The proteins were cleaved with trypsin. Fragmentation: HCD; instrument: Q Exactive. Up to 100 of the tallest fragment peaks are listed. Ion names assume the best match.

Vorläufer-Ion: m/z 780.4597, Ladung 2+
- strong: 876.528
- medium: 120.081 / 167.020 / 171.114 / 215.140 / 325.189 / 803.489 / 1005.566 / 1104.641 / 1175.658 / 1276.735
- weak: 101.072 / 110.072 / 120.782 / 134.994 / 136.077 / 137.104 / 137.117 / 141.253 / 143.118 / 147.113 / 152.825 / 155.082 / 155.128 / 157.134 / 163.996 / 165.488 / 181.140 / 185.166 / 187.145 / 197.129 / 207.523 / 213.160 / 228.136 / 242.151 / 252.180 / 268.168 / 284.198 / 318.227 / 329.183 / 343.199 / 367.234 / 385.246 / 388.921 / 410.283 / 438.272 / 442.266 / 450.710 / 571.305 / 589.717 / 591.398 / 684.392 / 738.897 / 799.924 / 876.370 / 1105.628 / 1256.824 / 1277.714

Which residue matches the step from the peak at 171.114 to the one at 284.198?
The gap is 113.084, which matches leucine or isoleucine (L/I), residue mass 113.084.

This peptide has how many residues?
It has 15 residues.

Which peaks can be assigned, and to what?
y1 +R(+6) = 181.140 | y5 = 591.398 | y8 +PST = 876.528 | y9 +E = 1005.566 | y10 +V = 1104.641 | y12 +TA = 1276.735 | b2 +GI = 171.114 | b3 +I = 284.198 | b4 +T = 385.246 | b7 +AVE = 684.392 | b4-H2O = 367.234 | b5-H2O = 438.272 | a2 = 143.118 | int. VL-CO = 185.166 | int. IT-CO = 187.145 | int. IT-H2O = 197.129 | int. VL = 213.160 | int. IT = 215.140

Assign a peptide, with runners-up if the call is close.
GIITAVEPSTPTVLR(+6) (confidence 99%)

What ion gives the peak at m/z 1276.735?
m/z 1276.735: y12, the last 12 residues (TAVEPSTPTVLR), charge 1+.

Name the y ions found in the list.
y1, y5, y8, y9, y10 and y12.

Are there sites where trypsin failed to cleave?
Count: 0.

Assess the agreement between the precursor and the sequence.
Expected m/z 780.4586; deviation +1.4 ppm.